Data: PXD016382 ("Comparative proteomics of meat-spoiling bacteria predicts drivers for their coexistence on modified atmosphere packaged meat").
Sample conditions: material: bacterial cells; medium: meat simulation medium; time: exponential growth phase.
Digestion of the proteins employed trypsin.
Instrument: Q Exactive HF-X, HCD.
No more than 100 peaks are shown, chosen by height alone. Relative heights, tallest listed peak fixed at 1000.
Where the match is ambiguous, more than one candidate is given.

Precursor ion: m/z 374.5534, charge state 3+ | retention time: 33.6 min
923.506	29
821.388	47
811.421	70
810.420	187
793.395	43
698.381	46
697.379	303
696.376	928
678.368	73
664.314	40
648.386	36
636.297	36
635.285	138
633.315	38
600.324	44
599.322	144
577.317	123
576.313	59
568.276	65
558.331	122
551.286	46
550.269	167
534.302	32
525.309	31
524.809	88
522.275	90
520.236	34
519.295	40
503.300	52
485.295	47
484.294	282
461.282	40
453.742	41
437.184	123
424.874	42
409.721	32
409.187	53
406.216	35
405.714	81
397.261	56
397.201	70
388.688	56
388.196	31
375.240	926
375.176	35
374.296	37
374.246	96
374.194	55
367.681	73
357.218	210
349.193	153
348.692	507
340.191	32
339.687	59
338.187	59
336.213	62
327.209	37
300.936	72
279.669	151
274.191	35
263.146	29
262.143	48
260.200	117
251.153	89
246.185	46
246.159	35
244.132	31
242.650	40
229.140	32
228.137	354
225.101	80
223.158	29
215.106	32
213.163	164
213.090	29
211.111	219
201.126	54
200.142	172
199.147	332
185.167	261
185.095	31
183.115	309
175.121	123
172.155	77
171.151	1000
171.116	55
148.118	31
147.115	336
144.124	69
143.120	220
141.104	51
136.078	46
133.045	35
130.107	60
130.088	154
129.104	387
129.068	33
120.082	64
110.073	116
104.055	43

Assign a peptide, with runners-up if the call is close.
VVLNPDSHLK
Match probability: 99%

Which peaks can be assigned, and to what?
  110.073 H immonium
  129.104 y1-H2O
  130.088 y1-NH3
  130.107 y1-H2O iso1
  147.115 y1
  148.118 y1 iso1
  171.151 a2
  172.155 a2 iso1
  185.095 internal PD-CO
  185.167 internal VL-CO
  199.147 b2
  200.142 internal LN-CO
  213.090 internal PD
  213.163 internal VL
  223.158 internal HL-CO
  225.101 internal SH
  228.137 internal LN
  229.140 internal LN iso1
  242.650 y4^2
  251.153 internal HL
  260.200 y2
  327.209 internal VLN
  338.187 internal SHL
  339.687 y6-H2O^2
  340.191 y6-H2O^2 iso1
  348.692 y6^2
  349.193 y6^2 iso1
  397.201 y7-NH3^2
  397.261 y3
  405.714 y7^2
  406.216 y7^2 iso1
  437.184 internal PDSH
  453.742 y8-NH3^2
  484.294 y4
  485.295 y4 iso1
  550.269 internal PDSHL
  599.322 y5
  600.324 y5 iso1
  678.368 y6-H2O
  696.376 y6
  697.379 y6 iso1
  698.381 y6 iso2
  793.395 y7-NH3
  810.420 y7
  811.421 y7 iso1
  923.506 y8

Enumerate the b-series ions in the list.
b2.

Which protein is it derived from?
Biotin/lipoyl-binding protein (KII88_04100, A0AB35FYM3, Leuconostoc gelidum), residues 331 to 340; it is shared, with other genes numbering 2.

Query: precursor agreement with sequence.
With a calculated m/z of 374.5486, the error comes to +12.7 ppm.

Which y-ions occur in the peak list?
y1, y2, y3, y4, y5, y6, y7 and y8.